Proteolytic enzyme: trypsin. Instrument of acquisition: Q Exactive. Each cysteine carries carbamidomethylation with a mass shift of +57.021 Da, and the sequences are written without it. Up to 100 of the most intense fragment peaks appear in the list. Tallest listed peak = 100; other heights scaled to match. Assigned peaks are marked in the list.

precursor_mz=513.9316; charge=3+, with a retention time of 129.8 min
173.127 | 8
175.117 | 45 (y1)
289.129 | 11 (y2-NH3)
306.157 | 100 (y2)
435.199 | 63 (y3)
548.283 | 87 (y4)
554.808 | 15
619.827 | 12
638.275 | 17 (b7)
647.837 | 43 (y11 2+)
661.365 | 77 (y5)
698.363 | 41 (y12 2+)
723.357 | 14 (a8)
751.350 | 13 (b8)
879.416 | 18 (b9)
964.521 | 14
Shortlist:
#1 GSTGEALLQLLEMR with a sodium ion in place of a proton (+21.982 Da); the site is not settled [0.90]
Observed mass: 1538.773 Da